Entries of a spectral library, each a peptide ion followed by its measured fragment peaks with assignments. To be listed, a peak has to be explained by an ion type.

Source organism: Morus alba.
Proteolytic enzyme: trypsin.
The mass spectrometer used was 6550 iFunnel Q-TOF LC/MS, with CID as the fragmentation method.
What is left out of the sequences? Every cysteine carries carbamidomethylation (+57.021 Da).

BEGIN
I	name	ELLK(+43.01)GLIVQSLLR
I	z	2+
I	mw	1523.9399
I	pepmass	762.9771
idx	mz	abundance [%]	Ion
1	86.095	92	imm(L/I)
2	175.116	14	y_1
3	215.138	25	a_2
4	356.217	52	b_3
5	488.317	29	y_4
6	584.344	16	b_5
7	616.369	41	y_5
8	633.394	14	y_11-NH3++
9	641.911	70	y_11++
10	679.415	22	b_6-H2O
11	697.432	15	b_6
12	715.443	66	y_6
13	754.460	32	precursor-NH3++
14	828.530	38	y_7
15	998.629	100	y_9
16	1169.713	18	y_10
END
Confidence in the match: 0.90

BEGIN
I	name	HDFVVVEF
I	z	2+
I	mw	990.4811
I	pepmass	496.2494
idx	mz	abundance [%]	Ion
1	72.080	57	imm(V)
2	88.038	8	imm(D)
3	102.054	49	imm(E)
4	110.070	22	imm(H)
5	120.079	50	imm(F)
6	166.086	100	y_1
7	167.087	7	y_1 M+1
8	253.092	5	b_2
9	277.118	56	y_2-H2O
10	295.129	32	y_2
11	299.651	9	b_5++
12	349.182	8	b_6++
13	394.202	8	y_3
14	400.165	5	b_3
15	471.233	7	a_4
16	499.231	18	b_4
17	570.300	5	a_5
18	598.296	66	b_5
19	697.374	45	b_6
20	826.408	27	b_7
END
Confidence in the match: 0.98